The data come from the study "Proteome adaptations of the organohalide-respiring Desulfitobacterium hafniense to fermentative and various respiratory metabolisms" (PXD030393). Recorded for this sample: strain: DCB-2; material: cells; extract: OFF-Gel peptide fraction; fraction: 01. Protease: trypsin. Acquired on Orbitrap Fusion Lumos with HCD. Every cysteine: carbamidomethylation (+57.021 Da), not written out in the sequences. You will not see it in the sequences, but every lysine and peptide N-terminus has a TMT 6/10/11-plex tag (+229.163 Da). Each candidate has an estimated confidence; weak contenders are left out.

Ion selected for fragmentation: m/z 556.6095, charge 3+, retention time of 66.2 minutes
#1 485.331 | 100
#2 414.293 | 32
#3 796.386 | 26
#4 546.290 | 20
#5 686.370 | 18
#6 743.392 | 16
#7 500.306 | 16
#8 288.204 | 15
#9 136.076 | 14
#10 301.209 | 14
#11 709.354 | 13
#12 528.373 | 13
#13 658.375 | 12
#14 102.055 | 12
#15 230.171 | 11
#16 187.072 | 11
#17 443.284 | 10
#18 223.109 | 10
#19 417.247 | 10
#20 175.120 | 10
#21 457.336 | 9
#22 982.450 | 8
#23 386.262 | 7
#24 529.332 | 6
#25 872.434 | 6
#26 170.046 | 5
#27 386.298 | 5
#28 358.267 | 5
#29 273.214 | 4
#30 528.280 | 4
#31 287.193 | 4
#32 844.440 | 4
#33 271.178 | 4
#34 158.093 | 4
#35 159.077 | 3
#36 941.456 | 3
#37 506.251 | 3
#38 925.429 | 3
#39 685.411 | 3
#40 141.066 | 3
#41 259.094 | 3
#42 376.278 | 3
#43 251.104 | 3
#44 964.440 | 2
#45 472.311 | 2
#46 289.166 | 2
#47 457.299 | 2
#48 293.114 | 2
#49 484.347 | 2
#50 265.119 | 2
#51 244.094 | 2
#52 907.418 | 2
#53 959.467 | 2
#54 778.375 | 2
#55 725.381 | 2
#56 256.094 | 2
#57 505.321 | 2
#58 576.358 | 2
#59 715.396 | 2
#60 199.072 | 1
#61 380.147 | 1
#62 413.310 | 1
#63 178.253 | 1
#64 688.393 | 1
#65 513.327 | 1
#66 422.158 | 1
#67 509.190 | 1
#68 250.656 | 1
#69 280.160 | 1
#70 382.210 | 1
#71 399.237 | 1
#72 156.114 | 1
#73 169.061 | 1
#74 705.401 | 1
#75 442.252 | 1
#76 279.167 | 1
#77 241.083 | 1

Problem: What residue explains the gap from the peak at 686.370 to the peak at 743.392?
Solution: The spacing of 57.022 matches glycine (G), whose residue mass is 57.021.

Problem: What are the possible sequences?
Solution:
#1 GVGGGEGESYEELR [0.99]

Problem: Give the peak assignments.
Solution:
m/z 102.055: immonium E
m/z 136.076: immonium Y
m/z 158.093: y_1-17
m/z 159.077: GE-28 internal
m/z 169.061: GE-18 internal
m/z 175.120: y_1
m/z 187.072: GE internal
m/z 223.109: SY-28 internal
m/z 230.171: whole tag
m/z 241.083: EE-18 internal
m/z 244.094: GGE internal
m/z 251.104: SY internal
m/z 259.094: EE internal
m/z 265.119: YE-28 internal
m/z 271.178: y_2-17
m/z 287.193: b_1
m/z 288.204: y_2
m/z 293.114: YE internal
m/z 358.267: a_2
m/z 380.147: ESY internal
m/z 386.262: b_2
m/z 399.237: y_3-18
m/z 417.247: y_3
m/z 422.158: YEE internal
m/z 443.284: b_3
m/z 472.311: a_4
m/z 500.306: b_4
m/z 509.190: ESYE internal
m/z 528.280: y_4-18
m/z 546.290: y_4
m/z 658.375: a_6
m/z 686.370: b_6
m/z 709.354: y_5
m/z 715.396: a_7
m/z 725.381: b_7-18
m/z 743.392: b_7
m/z 778.375: y_6-18
m/z 796.386: y_6
m/z 844.440: a_8
m/z 872.434: b_8
m/z 907.418: y_7-18
m/z 925.429: y_7
m/z 941.456: b_9-18
m/z 959.467: b_9
m/z 964.440: y_8-18
m/z 982.450: y_8

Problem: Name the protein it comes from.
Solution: Probable transcriptional regulatory protein Dhaf_3629 (Dhaf_3629, B8FQV9), residues 73 to 86.

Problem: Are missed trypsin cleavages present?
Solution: No missed sites.